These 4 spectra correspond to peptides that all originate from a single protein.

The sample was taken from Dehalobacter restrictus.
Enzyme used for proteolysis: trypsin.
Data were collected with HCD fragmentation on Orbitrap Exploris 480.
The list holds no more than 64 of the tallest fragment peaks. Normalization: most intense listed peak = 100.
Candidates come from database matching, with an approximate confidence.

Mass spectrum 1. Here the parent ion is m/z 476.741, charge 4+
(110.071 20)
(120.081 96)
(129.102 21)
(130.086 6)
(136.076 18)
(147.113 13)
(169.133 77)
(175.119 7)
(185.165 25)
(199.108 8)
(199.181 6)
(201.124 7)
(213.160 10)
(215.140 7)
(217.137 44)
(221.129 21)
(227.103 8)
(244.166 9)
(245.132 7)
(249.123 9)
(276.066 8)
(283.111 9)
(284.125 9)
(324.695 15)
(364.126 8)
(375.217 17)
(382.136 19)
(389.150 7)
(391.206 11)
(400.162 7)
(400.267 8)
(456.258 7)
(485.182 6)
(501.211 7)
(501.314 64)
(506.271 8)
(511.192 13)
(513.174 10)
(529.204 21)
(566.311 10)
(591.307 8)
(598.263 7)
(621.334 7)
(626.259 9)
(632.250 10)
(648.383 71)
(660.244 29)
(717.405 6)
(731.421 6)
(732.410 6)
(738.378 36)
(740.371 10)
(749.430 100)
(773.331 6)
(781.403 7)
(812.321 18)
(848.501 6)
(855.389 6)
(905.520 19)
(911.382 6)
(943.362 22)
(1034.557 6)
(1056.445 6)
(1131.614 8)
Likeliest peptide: LMEDHFPEGVTFTRPK
Assignment confidence: 99%
Peak labels: 147.11 is y1+, 244.17 is y2+, 400.27 is y3+, 501.31 is y4+, 648.38 is y5+, 324.70 is y5++, 749.43 is y6+, 375.22 is y6++, 848.50 is y7+, 905.52 is y8+, 1034.56 is y9+, 1131.61 is y10+, 566.31 is y10++, 245.13 is b2+, 626.26 is b5+, 773.33 is b6+, 1056.45 is b9+, 129.10 is y1-H2O+, 130.09 is y1-NH3+, 731.42 is y6-H2O+, 732.41 is y6-NH3+, 217.14 is a2+, 598.26 is a5+, 199.11 is int. PE-CO, 201.12 is int. VT, 221.13 is int. TF-CO, 227.10 is int. PE, 249.12 is int. TF, 284.13 is int. PEG, 364.13 is int. EDH-H2O, 382.14 is int. EDH, 400.16 is int. DHF, 506.27 is int. TFTR, 513.17 is int. MEDH, 529.20 is int. EDHF, 110.07 is H immonium, 120.08 is F immonium

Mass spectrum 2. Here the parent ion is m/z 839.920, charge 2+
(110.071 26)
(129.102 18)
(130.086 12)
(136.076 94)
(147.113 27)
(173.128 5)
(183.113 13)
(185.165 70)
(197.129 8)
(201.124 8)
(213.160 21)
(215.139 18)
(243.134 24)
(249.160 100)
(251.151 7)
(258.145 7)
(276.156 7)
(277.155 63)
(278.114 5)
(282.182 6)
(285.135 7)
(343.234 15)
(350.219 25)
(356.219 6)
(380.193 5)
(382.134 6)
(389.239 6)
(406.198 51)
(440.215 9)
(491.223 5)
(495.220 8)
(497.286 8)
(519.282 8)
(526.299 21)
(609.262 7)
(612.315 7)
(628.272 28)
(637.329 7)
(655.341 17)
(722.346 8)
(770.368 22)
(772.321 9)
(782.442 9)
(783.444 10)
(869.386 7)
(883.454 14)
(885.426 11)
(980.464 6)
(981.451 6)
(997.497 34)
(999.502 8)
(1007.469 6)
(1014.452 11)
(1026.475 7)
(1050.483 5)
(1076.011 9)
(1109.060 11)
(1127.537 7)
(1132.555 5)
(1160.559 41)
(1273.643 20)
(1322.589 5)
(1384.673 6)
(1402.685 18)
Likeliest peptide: YLELYNIDEHIEK
Assignment confidence: 99%
Peak labels: 147.11 is y1+, 276.16 is y2+, 389.24 is y3+, 526.30 is y4+, 655.34 is y5+, 770.37 is y6+, 883.45 is y7+, 997.50 is y8+, 1160.56 is y9+, 1273.64 is y10+, 637.33 is y10++, 1402.69 is y11+, 277.16 is b2+, 406.20 is b3+, 519.28 is b4+, 129.10 is y1-H2O+, 130.09 is y1-NH3+, 258.15 is y2-H2O+, 980.46 is y8-NH3+, 1384.67 is y11-H2O+, 1007.47 is b8-NH3+, 249.16 is a2+, 215.14 is int. LE-CO, 243.13 is int. LE, 251.15 is int. HI, 278.11 is int. YN, 356.22 is int. LEL, 380.19 is int. EHI, 382.13 is int. DEH, 495.22 is int. IDEH, 110.07 is H immonium, 136.08 is Y immonium

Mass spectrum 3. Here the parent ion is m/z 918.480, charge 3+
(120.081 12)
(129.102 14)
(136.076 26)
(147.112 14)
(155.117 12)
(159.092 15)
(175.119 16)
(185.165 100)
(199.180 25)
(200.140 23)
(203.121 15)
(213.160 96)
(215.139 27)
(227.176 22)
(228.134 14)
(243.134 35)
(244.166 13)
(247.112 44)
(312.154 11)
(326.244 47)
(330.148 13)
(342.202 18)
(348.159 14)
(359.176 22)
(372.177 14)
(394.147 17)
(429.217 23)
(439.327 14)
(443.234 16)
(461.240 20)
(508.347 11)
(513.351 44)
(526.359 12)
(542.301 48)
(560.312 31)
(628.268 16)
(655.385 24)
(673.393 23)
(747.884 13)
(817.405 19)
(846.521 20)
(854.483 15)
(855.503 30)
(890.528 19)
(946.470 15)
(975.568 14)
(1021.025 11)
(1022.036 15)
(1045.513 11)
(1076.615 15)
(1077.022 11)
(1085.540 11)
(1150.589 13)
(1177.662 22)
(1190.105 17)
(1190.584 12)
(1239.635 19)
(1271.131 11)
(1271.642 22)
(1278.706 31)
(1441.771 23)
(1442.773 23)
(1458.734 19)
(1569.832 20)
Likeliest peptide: IVLEEEGTEALQYTTTEGYLPLRK
Assignment confidence: 99%
Peak labels: 147.11 is y1+, 513.35 is y4+, 846.52 is y7+, 975.57 is y8+, 1076.62 is y9+, 1177.66 is y10+, 1278.71 is y11+, 1441.77 is y12+, 1569.83 is y13+, 1021.03 is y18++, 1271.13 is y22++, 213.16 is b2+, 326.24 is b3+, 129.10 is y1-H2O+, 200.14 is y3-NH3++, 185.17 is a2+, 342.20 is int. VLE, 372.18 is int. LEE, 136.08 is Y immonium, 1271.64 is y22++ 13C, 1442.77 is y12+ 13C

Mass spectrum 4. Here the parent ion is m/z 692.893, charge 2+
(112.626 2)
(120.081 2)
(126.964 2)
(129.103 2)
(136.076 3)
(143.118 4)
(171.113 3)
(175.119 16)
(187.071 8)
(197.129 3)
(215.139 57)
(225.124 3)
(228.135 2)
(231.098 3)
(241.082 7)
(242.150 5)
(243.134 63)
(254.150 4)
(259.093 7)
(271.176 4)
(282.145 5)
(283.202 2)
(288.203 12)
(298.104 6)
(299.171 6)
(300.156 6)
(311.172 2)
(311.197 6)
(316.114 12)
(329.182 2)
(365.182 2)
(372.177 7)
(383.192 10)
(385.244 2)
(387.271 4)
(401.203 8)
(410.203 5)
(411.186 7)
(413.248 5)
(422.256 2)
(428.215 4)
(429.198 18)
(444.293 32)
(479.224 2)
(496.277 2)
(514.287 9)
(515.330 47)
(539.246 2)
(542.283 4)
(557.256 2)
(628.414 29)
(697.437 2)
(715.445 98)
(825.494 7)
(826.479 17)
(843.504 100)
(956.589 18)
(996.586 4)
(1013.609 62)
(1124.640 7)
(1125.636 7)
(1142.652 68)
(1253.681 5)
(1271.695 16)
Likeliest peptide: IEEGLQSLAGVLR
Assignment confidence: 99%
Peak labels: 175.12 is y1+, 288.20 is y2+, 387.27 is y3+, 444.29 is y4+, 515.33 is y5+, 628.41 is y6+, 715.45 is y7+, 843.50 is y8+, 422.26 is y8++, 956.59 is y9+, 1013.61 is y10+, 1142.65 is y11+, 1271.70 is y12+, 243.13 is b2+, 372.18 is b3+, 429.20 is b4+, 542.28 is b5+, 271.18 is y2-NH3+, 697.44 is y7-H2O+, 825.49 is y8-H2O+, 826.48 is y8-NH3+, 413.25 is y8-H2O++, 996.59 is y10-NH3+, 1124.64 is y11-H2O+, 1125.64 is y11-NH3+, 1253.68 is y12-H2O+, 225.12 is b2-H2O+, 411.19 is b4-H2O+, 215.14 is a2+, 401.20 is a4+, 514.29 is a5+, 143.12 is int. GL-CO, 171.11 is int. GL, 187.07 is int. EG, 228.14 is int. AGV, 231.10 is int. EE-CO, 241.08 is int. EE-H2O, 242.15 is int. LQ, 259.09 is int. EE, 282.15 is int. EGL-H2O, 298.10 is int. EEG-H2O, 299.17 is int. GLQ, 300.16 is int. EGL, 311.17 is int. LQS-H2O, 316.11 is int. EEG, 329.18 is int. LQS, 428.22 is int. EGLQ

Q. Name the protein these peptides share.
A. Aminotransferase class I/II-fold pyridoxal phosphate-dependent enzyme (GQ588_08270, A0A857DJT4).

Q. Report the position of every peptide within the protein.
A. IVLEEEGTEALQYTTTEGYLPLRK (53-76), YLELYNIDEHIEK (280-292), LMEDHFPEGVTFTRPK (307-322), IEEGLQSLAGVLR (379-391).

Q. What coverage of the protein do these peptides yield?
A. Covered residues: 66/394 (17%).